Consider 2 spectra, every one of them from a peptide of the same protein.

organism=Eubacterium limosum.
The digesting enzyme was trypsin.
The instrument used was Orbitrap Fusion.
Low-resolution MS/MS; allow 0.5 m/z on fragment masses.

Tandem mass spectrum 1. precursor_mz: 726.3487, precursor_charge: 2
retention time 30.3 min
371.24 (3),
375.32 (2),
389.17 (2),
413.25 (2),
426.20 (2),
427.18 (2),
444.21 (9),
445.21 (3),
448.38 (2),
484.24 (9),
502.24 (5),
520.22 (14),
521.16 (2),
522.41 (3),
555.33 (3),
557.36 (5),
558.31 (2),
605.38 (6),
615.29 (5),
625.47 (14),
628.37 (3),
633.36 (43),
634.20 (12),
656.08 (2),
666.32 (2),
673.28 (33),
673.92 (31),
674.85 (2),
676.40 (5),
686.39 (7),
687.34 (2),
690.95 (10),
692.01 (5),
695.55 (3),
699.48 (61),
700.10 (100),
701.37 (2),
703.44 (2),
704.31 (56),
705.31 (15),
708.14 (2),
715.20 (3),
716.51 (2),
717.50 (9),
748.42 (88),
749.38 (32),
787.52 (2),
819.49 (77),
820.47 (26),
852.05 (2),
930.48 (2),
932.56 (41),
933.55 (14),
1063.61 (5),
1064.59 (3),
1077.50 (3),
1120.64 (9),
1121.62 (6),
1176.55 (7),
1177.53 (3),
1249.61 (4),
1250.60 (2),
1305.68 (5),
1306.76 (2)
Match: AMEGMLAPEFVEK [99%]
Fragment ions: 371.24 = b4-H2O; 375.32 = y3; 389.17 = b4; 502.24 = b5-H2O; 520.22 = b5; 521.16 = b5 isotope; 522.41 = y4; 605.38 = a6; 615.29 = b6-H2O; 625.47 = y11^2+; 633.36 = b6; 634.20 = b6 isotope; 676.40 = a7; 686.39 = b7-H2O; 690.95 = y12^2+; 704.31 = b7; 705.31 = b7 isotope; 717.50 = prec-H2O^2+; 748.42 = y6; 749.38 = y6 isotope; 819.49 = y7; 820.47 = y7 isotope; 930.48 = b9; 932.56 = y8; 933.55 = y8 isotope; 1063.61 = y9; 1064.59 = y9 isotope; 1077.50 = b10; 1120.64 = y10; 1121.62 = y10 isotope; 1176.55 = b11; 1177.53 = b11 isotope; 1249.61 = y11; 1250.60 = y11 isotope; 1305.68 = b12; 1306.76 = b12 isotope

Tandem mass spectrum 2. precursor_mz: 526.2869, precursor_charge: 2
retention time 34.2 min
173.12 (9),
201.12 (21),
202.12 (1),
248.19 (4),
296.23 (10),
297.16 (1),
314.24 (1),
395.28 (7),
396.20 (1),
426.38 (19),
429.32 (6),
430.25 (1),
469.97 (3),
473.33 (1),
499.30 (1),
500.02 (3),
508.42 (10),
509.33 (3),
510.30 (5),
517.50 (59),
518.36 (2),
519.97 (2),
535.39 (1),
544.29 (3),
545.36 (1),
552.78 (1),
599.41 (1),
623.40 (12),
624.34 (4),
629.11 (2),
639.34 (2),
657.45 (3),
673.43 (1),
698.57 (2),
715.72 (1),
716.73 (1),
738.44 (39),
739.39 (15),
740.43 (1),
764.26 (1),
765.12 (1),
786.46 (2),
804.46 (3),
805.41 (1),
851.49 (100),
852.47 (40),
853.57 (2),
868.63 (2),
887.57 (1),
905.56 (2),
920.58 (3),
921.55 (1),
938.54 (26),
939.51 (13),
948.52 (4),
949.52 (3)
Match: LSLDDLFTK [99%]
Fragment ions: 173.12 = a2; 201.12 = b2; 248.19 = y2; 296.23 = b3-H2O; 395.28 = y3; 396.20 = y3 isotope; 426.38 = y7^2+; 429.32 = b4; 430.25 = b4 isotope; 469.97 = y8^2+; 508.42 = y4; 509.33 = y4 isotope; 517.50 = prec-H2O^2+; 544.29 = b5; 545.36 = b5 isotope; 623.40 = y5; 624.34 = y5 isotope; 657.45 = b6; 738.44 = y6; 739.39 = y6 isotope; 804.46 = b7; 805.41 = b7 isotope; 851.49 = y7; 852.47 = y7 isotope; 905.56 = b8; 920.58 = y8-H2O; 938.54 = y8; 939.51 = y8 isotope

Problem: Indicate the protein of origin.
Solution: Translation initiation factor IF-2 (infB, A0ABT5UM31).

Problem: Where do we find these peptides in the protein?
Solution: LSLDDLFTK (589-597), AMEGMLAPEFVEK (698-710).

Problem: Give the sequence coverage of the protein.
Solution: 22/806 residues (3%).